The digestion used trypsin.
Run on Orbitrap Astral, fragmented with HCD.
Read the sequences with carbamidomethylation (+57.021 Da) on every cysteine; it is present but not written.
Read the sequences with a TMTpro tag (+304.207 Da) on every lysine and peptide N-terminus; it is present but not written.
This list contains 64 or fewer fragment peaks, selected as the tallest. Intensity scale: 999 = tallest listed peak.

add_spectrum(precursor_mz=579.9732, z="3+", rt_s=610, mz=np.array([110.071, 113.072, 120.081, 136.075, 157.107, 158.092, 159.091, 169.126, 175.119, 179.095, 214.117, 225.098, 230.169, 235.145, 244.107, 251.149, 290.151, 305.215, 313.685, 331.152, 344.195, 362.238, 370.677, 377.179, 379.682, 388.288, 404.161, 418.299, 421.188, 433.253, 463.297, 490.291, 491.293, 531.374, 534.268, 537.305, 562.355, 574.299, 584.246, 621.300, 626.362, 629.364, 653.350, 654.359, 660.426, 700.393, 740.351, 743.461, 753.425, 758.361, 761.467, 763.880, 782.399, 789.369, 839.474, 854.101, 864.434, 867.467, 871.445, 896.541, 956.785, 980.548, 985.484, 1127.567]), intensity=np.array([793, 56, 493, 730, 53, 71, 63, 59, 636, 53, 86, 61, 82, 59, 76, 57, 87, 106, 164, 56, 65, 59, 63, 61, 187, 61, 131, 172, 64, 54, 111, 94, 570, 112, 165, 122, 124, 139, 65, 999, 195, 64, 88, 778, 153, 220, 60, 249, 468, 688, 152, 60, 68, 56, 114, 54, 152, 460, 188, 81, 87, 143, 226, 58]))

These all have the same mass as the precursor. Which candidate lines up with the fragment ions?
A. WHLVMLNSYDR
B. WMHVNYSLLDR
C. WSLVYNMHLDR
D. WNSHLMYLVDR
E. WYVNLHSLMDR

Answer: E
Count the b and y ions that match: 4 for A, 4 for B, 4 for C, 4 for D and 14 for E.

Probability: 99%
Fragment assignments:
110.071,imm(H)
136.075,imm(Y)
157.107,y1-18
158.092,y1-17
159.091,imm(W)
175.119,y1
214.117,VN internal
225.098,HS internal
251.149,LH internal
305.215,cleaved tag
370.677,y6-18^2+
377.179,YVN internal
379.682,y6^2+
404.161,y3-17
421.188,y3
463.297,a1
491.293,b1
534.268,y4
574.299,p-17^3+
621.300,y5
626.362,a2
654.359,b2
740.351,y6-18
753.425,b3
758.361,y6
782.399,b10^2+
839.474,a4
867.467,b4
871.445,y7
980.548,b5
985.484,y8